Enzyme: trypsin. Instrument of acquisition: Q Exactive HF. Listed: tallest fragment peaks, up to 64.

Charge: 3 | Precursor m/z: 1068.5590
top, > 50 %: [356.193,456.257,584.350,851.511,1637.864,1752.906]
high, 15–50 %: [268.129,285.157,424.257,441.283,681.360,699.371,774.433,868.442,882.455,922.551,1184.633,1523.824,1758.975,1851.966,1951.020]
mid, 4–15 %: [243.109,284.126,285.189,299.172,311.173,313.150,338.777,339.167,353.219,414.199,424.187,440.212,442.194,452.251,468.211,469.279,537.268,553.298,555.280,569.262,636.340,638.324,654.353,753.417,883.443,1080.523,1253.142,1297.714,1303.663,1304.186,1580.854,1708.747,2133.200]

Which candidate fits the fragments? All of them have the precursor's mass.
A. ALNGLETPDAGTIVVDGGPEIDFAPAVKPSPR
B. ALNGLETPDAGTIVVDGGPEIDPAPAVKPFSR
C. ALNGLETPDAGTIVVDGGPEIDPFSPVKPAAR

A - ALNGLETPDAGTIVVDGGPEIDFAPAVKPSPR. Series b and y, matched ions: 18 for A, 14 for B and 14 for C.

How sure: very strong, 99%
Peak annotations: 284.126 -> int PDA, 285.157 -> int LNG, 299.172 -> b3+, 339.167 -> b4-NH3+, 356.193 -> b4+, 414.199 -> int NGLE, 441.283 -> a5+, 442.194 -> int PDAGT, 452.251 -> b5-NH3+, 456.257 -> y4+, 469.279 -> b5+, 555.280 -> int PDAGTI, 584.350 -> y5+, 681.360 -> b7-H2O+, 699.371 -> b7+, 753.417 -> y14-H2O++, 851.511 -> y8+, 868.442 -> y17-NH3++, 922.551 -> y9+, 1184.633 -> y11+, 1253.142 -> y25++, 1297.714 -> y12+, 1303.663 -> y26++, 1523.824 -> y14+, 1580.854 -> y15+, 1637.864 -> y16+, 1752.906 -> y17+, 1851.966 -> y18+, 1951.020 -> y19+